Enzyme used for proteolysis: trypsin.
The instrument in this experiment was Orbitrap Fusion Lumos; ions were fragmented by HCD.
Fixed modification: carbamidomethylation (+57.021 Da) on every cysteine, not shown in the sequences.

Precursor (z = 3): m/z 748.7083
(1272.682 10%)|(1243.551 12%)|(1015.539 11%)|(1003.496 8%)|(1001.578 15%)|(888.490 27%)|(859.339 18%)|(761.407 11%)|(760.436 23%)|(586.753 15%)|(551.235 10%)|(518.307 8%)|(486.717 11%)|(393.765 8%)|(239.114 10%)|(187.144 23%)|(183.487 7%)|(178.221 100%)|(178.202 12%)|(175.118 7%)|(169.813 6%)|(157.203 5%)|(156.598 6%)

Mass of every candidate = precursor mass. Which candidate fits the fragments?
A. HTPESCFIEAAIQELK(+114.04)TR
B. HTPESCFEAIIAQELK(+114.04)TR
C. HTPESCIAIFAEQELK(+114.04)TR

Answer: A
Number of matched b and y ions: 13 for A, 8 for B and 6 for C.

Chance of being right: 0.99
Peak annotations: 888.490 = y6 | 760.436 = y5 | 859.339 = b7 | 1001.578 = y7 | 586.753 = b10++ | 1243.551 = b11 | 486.717 = b8++ | 1272.682 = y10 | 551.235 = b9++ | 239.114 = b2 | 1003.496 = y16++ | 518.307 = y3 | 175.118 = y1